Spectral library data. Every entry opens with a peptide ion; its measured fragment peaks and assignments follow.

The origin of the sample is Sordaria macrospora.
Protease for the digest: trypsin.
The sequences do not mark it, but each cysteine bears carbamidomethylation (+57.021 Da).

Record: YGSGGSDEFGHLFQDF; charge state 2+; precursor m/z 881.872
(136.075 100) immonium Y
(145.061 11) int GS
(148.076 6) y1-H2O
(165.102 6)
(166.086 30) y1
(184.071 5) int GSG-H2O
(193.097 17) a2
(195.088 4) int GH
(202.083 5) int GSG
(221.092 55) b2
(226.082 3)
(227.066 3)
(235.107 3)
(244.092 14) int QD
(251.150 4) int HL
(259.105 7) int GSGG
(262.119 3)
(263.103 9) y2-H2O
(276.134 19) int FQ
(281.113 18) y2
(290.111 3) b3-H2O
(308.126 13) b3
(308.168 12)
(328.124 3)
(342.155 3) int FGH
(374.133 4)
(376.159 5)
(386.129 3)
(391.161 37) y3-H2O
(392.143 4) y3-NH3
(394.171 4)
(404.148 6)
(409.170 12) y3
(427.242 3)
(455.238 12) int FGHL
(473.176 3)
(491.182 4) b6-H2O
(504.243 4) int LFQD
(547.710 7) b11++
(583.299 6)
(584.279 7)
(586.224 4)
(602.304 7)
(604.259 3) b12++
(641.296 3)
(663.789 3)
(673.263 3)
(686.299 4)
(693.260 4)
(698.326 12)
(699.307 9)
(786.343 4)
(787.299 7)
(806.376 11) y6
(843.355 10)
(845.386 14) y7-H2O
(846.362 9) y7-NH3
(859.400 3)
(863.398 22) y7
(874.318 4)
(900.381 16)
(913.338 3)
(931.352 3)
(969.390 4)
(974.428 8)
(987.410 10)
(1010.470 17) y8
(1016.432 3)
(1044.429 5)
(1047.439 9)
(1061.458 3)
(1066.417 8) a11
(1076.397 10) b11-H2O
(1089.443 8)
(1094.413 23) b11
(1118.491 3)
(1121.489 5) y9-H2O
(1134.465 10)
(1139.504 9) y9
(1175.491 16)
(1179.495 8)
(1189.488 6) b12-H2O
(1191.497 10)
(1207.501 22) b12
(1233.511 4)
(1254.534 13) y10
(1262.531 7)
(1290.521 11)
(1319.567 3)
(1326.566 9) a13
(1336.531 4)
(1341.580 13) y11
(1354.576 24) b13
(1377.564 7)
(1398.604 12) y12
(1434.596 4)
(1455.624 16) y13
(1482.615 7) b14
(1542.614 9)
(1599.644 9) y15
Confidence: secure, 99%

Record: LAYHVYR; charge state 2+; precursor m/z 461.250
(70.065 6)
(72.081 5) immonium V
(84.081 5)
(85.102 12)
(99.117 1)
(102.055 1)
(110.072 29) immonium H
(112.087 2) immonium R-NH3
(126.435 2)
(126.458 1)
(129.103 6)
(136.076 67) immonium Y
(141.164 10)
(149.024 7)
(157.134 60) a2
(158.092 2) y1-NH3
(166.061 4)
(171.186 93)
(175.119 19) y1
(178.134 2)
(185.128 37) b2
(197.444 3)
(207.113 12)
(209.140 6) int HV-CO
(228.114 1)
(235.074 1)
(237.135 9) int HV
(272.171 1)
(273.136 7) int YH-CO
(284.103 5)
(287.658 100) y4++
(301.129 23) int YH
(321.158 1) y2-NH3
(330.547 1)
(338.182 26) y2
(351.671 2)
(360.183 2)
(360.675 5) y5-NH3++
(369.190 65) y5++
(372.165 7) int AYH
(387.188 3)
(400.196 6) int YHV
(404.708 41) y6++
(420.220 1) y3-NH3
(437.250 73) y3
(443.733 2)
(457.255 6) a4
(471.232 2) int AYHV
(485.250 6) b4
(557.281 2) y4-NH3
(574.310 69) y4
(584.318 2) b5
(590.322 8)
(673.361 8)
(737.373 56) y5
(786.425 1)
(808.411 22) y6
Confidence: secure, 99%

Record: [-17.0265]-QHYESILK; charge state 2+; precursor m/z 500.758
(70.064 4)
(72.081 5)
(74.060 3)
(84.045 7) a1
(84.081 26) immonium K-NH3
(86.097 71) immonium L/I
(101.071 3) immonium Q
(101.107 2) immonium K
(102.055 4) immonium E
(110.071 12) immonium H
(115.086 1)
(120.081 2)
(126.441 1)
(126.459 1)
(126.482 1)
(129.066 1)
(129.102 43) y1-H2O
(130.086 37) y1-NH3
(136.075 10) immonium Y
(147.113 57) y1
(166.061 4)
(173.128 1) int SI-CO
(175.119 1)
(176.082 5)
(185.164 2)
(187.144 2)
(199.180 4)
(201.123 3) int SI
(204.077 2)
(213.159 2)
(215.138 2)
(221.103 55) a2
(225.097 2)
(233.131 1)
(240.133 2)
(242.148 1)
(242.185 5) y2-H2O
(243.168 2) y2-NH3
(249.098 100) b2
(260.197 29) y2
(293.114 5) int YE
(301.786 1)
(312.155 5) int ESI-H2O
(330.164 3) int ESI
(353.177 1)
(362.134 6) int YES-H2O
(373.278 2) y3
(380.144 9) int YES
(384.165 4) a3
(412.161 25) b3
(445.242 4) y7++
(447.220 2)
(458.168 1)
(460.313 14) y4
(465.233 2)
(475.217 6)
(487.321 2)
(491.752 3) prec-H2O++
(493.224 2)
(513.206 6) a4
(541.205 33) b4
(571.328 5)
(572.312 2)
(589.356 17) y5
(590.331 1)
(600.239 2) a5
(610.226 45) b5-H2O
(628.235 34) b5
(673.369 1)
(681.834 1)
(685.345 1)
(695.308 5)
(713.313 3)
(716.387 1)
(723.306 21) b6-H2O
(741.316 2) b6
(752.417 35) y6
(788.460 1)
(942.875 1)
Confidence: secure, 99%

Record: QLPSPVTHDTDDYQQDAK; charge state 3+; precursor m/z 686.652
(147.020 3)
(147.112 13) y1
(152.106 4)
(157.097 27) int PS-CO
(167.082 5) int PS-H2O
(169.133 24) int PV-CO
(170.206 2)
(185.092 22) int PS
(192.689 2)
(196.144 75)
(197.128 79) int PV
(198.584 5)
(200.138 5) y2-H2O
(201.123 3) y2-NH3
(207.083 2)
(214.155 100) a2
(215.182 2)
(218.149 31) y2
(224.139 34) b2-H2O
(225.123 5) b2-NH3
(235.143 15)
(239.114 5) int TH
(242.149 24) b2
(253.524 3)
(263.138 11)
(264.135 2)
(280.163 4) int LPS-H2O
(293.113 2)
(298.176 8) int LPS
(315.127 2) int QDA
(333.177 9) y3
(353.217 3)
(354.136 4)
(381.212 10) int PSPV
(445.511 2)
(461.234 10) y4
(464.247 3)
(550.255 9)
(572.264 5) y5-NH3
(589.290 3) y5
(619.317 4) int PSPVTH
(668.271 14) y11++
(680.644 3) prec-H2O+++
(694.346 3)
(718.798 22) y12++
(734.342 8) y6-H2O
(735.328 4) b13++
(752.350 16) y6
(766.331 4)
(800.323 6)
(807.846 11) y14-H2O++
(816.856 97) y14++
(823.382 4)
(860.366 24) y15++
(865.360 16)
(867.383 18) y7
(881.351 3)
(894.420 5)
(899.886 5) y16-H2O++
(908.719 2)
(908.901 72) y16++
(917.444 5)
(981.446 15)
(982.404 10) y8
(1046.485 3)
(1065.436 14) y9-H2O
(1083.468 29) y9
(1092.450 4)
(1110.496 7)
(1172.466 5)
(1198.479 43) y10
(1219.469 5)
(1228.522 4)
(1335.553 28) y11
(1356.545 4)
(1415.550 12)
(1436.579 31) y12
(1570.534 4)
(1599.612 6)
Confidence: secure, 99%

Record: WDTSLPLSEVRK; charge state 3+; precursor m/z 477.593
(101.071 4)
(102.055 7) immonium E
(110.072 5)
(120.081 8)
(129.102 21) y1-H2O
(130.065 17)
(130.086 10) y1-NH3
(132.081 20)
(136.076 5)
(147.113 11) y1
(157.134 2)
(159.091 59) immonium W
(167.081 14)
(170.060 31)
(173.128 5)
(175.120 4)
(183.149 20)
(189.087 9)
(197.128 5)
(199.071 3)
(200.103 4)
(201.123 4)
(202.087 6)
(211.144 12)
(214.097 2)
(217.081 5)
(221.660 8)
(253.166 3)
(258.145 2)
(268.093 9)
(274.187 5)
(276.155 2)
(284.160 5)
(285.086 15)
(286.104 21) int DTS-H2O
(302.109 5) b2
(304.115 4) int DTS
(313.187 3)
(317.176 5)
(329.229 4)
(342.109 2)
(356.214 2)
(371.239 7)
(373.218 2)
(386.136 2)
(399.187 2)
(402.284 22) y3
(405.744 5) y7-H2O++
(406.247 8)
(411.128 5)
(414.750 26) y7++
(415.251 32)
(429.143 3)
(437.147 3)
(442.314 2)
(452.223 5)
(455.156 15)
(470.308 5)
(471.296 3) y8++
(471.792 5)
(472.247 8)
(473.167 11)
(490.260 17)
(495.832 3)
(496.222 2)
(513.322 6) y4-H2O
(515.308 4)
(524.214 6)
(524.291 2)
(531.325 13) y4
(540.245 7)
(558.258 2)
(568.237 24)
(569.868 3)
(585.357 17)
(586.252 16)
(600.340 3) y5-H2O
(603.348 3)
(614.351 2)
(618.357 100) y5
(623.347 3)
(642.352 7)
(661.338 2)
(662.892 2)
(682.387 2) int PLSEVR
(700.403 13)
(711.424 5)
(713.447 5)
(714.429 2)
(731.438 31) y6
(753.392 3)
(771.399 5)
(776.361 4)
(811.477 8) y7-NH3
(826.540 5)
(828.493 79) y7
(936.590 3)
(941.570 2) y8
(1025.633 2)
(1029.610 3)
Confidence: secure, 99%